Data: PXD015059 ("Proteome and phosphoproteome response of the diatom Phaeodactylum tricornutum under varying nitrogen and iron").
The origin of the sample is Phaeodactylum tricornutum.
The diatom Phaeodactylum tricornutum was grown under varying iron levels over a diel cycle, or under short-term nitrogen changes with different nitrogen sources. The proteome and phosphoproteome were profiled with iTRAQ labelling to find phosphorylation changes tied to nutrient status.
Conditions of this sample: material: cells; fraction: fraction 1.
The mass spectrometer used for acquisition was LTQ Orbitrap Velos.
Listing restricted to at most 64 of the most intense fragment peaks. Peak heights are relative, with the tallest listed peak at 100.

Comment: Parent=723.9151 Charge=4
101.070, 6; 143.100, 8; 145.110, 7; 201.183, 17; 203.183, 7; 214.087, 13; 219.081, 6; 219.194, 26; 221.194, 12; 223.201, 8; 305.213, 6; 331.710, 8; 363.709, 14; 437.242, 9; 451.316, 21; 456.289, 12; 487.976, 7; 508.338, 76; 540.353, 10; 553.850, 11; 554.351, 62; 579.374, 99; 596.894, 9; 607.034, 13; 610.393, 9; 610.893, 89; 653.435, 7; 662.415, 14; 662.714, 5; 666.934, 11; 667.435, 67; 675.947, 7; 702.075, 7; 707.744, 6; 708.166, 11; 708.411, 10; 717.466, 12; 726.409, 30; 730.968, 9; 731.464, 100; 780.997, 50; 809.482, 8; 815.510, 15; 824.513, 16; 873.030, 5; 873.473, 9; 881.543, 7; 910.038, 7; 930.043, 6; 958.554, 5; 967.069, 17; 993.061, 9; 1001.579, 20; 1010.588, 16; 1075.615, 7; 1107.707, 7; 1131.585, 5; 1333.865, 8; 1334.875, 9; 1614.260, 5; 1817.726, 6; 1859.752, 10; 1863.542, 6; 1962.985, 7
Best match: (itraq8)-SK(itraq8)SPVIIQVSNGGGSFM(ox)AGK(itraq8) [99%]
Modified residues: an iTRAQ 8-plex tag on the N-terminus, an iTRAQ 8-plex tag on K2, oxidation on M17 and an iTRAQ 8-plex tag on K20
Formula: C106[13C]21H214N33[15N]3O37S
Monoisotopic mass: 2891.6307 Da
Mass error: +0.2 ppm
Explained intensity: 73%
Assignments:
- imm(Q), 101.07
- int M(ox)A, 219.08
- whole tag, 305.21
- y4-CH4SO²⁺, 331.71
- y4²⁺, 363.71
- y5²⁺, 437.24
- y1, 451.32
- b3²⁺, 456.29
- y2, 508.34
- b5²⁺, 554.35
- y3, 579.37
- b6²⁺, 610.89
- y4-CH4SO, 662.42
- b7²⁺, 667.44
- y4, 726.41
- b8²⁺, 731.46
- b9²⁺, 781.00
- y5-CH4SO, 809.48
- b10-H2O²⁺, 815.51
- b11-NH3²⁺, 873.03
- y5, 873.47
- b11²⁺, 881.54
- b12²⁺, 910.04
- b13-NH3²⁺, 930.04
- b14-NH3²⁺, 958.55
- b14²⁺, 967.07
- b15-H2O²⁺, 1001.58
- b15²⁺, 1010.59
- b16-NH3²⁺, 1075.62
- b5, 1107.71
- y9, 1131.59
- b7, 1333.87
- b7+i, 1334.88